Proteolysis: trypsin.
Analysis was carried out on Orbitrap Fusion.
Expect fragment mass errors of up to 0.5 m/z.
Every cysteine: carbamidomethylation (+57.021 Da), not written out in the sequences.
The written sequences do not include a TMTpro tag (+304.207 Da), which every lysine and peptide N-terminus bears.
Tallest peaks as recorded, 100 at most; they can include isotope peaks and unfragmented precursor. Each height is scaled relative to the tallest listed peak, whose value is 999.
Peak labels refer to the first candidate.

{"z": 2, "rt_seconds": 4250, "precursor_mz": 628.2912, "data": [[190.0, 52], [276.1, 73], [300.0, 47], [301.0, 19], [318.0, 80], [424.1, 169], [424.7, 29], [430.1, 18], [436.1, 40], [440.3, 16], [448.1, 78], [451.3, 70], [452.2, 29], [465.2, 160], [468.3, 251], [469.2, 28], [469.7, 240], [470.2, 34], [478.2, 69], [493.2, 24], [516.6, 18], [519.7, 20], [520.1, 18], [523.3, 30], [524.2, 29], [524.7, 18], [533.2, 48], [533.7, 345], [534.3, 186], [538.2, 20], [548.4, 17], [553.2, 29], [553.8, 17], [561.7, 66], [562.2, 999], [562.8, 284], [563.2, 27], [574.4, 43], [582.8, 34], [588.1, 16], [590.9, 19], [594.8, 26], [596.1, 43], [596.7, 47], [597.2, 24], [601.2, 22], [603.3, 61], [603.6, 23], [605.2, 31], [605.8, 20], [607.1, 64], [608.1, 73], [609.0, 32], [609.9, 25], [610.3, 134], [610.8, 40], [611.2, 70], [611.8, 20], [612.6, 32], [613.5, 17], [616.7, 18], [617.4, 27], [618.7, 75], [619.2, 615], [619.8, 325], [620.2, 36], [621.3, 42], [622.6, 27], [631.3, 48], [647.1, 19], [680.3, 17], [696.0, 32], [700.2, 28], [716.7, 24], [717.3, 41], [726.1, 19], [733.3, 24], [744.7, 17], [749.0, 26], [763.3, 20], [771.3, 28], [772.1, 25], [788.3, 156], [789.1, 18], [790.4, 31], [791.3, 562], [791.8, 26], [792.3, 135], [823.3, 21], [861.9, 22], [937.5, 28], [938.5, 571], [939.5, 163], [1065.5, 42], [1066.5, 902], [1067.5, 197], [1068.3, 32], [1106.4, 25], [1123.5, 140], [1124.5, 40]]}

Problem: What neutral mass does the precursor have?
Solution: It is 1254.568 Da, since (m/z − 1.00728) × 2 gives that value.

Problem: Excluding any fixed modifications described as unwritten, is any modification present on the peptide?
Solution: No, there is none to report.

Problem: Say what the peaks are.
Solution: 190.0 [y2]; 318.0 [y3]; 465.2 [y4]; 788.3 [y6]; 468.3 [b1]; 631.3 [b2]; 791.3 [b3]; 938.5 [b4]; 1066.5 [b5]; 1123.5 [b6]; 448.1 [y4-NH3]; 771.3 [y6-NH3]; 1106.4 [b6-NH3]; 440.3 [a1]; 603.3 [a2]; 619.2 [p-H2O²⁺]; 469.2 [b1 isotope]; 789.1 [y6 isotope]; 939.5 [b4 isotope]; 1067.5 [b5 isotope]; 1124.5 [b6 isotope]

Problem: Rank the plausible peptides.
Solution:
1) YYCFQGN [0.99]

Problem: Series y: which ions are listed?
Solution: y2, y3, y4 and y6.

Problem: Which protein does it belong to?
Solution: Hemopexin (EGK_06541, G7NE15), residues 198 to 204; number of other genes with the same peptide: 1.

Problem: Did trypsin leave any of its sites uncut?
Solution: Zero missed sites.

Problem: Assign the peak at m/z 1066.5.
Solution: Peak m/z 1066.5 -> b5: the first 5 residues (YYCFQ), charge 1+.